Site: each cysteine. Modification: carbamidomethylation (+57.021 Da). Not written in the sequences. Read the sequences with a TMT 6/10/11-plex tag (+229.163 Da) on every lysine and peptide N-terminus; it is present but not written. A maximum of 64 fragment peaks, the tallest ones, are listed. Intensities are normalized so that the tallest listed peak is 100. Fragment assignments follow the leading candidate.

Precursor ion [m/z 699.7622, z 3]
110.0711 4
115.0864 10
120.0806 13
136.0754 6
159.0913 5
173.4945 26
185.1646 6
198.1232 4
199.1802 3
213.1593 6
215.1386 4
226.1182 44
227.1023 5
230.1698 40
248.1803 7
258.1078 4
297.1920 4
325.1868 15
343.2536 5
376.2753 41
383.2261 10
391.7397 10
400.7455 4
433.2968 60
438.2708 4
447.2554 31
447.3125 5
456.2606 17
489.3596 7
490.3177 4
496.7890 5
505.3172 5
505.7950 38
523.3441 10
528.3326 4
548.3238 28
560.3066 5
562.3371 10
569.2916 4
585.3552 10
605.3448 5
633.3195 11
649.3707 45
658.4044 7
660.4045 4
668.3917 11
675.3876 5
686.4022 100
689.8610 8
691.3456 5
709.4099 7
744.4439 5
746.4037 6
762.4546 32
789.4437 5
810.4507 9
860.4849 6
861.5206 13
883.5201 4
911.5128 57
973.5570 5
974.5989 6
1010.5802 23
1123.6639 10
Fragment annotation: {"376.2753": "y1", "433.2968": "y2", "548.3238": "y3", "649.3707": "y4", "325.1868": "y4^2+", "762.4546": "y5", "861.5206": "y6", "974.5989": "y7", "343.2536": "b1", "528.3326": "b3", "585.3552": "b4", "686.4022": "b5", "911.5128": "b7", "1010.5802": "b8", "1123.6639": "b9", "744.4439": "y5-H2O", "668.3917": "b5-H2O", "658.4044": "a5", "883.5201": "a7", "185.1646": "int(VL-CO)", "198.1232": "int(PQ-CO)", "213.1593": "int(VL)", "215.1386": "int(LT)", "226.1182": "int(PQ)", "438.2708": "int(PQVL)", "230.1698": "intact tag"}
Best candidate: INAGTPQVLLVLTDGK, probability 99%
Molecular formula: C89[13C]8H167N21[15N]2O27
Cleavages seen: 13 of 15
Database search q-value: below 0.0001
Measured neutral mass: 2096.265 Da

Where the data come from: Species: Sus scrofa domesticus. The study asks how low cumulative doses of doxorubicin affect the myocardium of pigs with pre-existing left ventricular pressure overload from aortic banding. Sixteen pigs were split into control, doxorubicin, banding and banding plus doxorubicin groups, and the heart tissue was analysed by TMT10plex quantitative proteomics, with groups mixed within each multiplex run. Recorded for this sample: strain: Large White; material: myocardial tissue. The proteins were cleaved with trypsin. MS/MS on Orbitrap Fusion, fragmentation by HCD.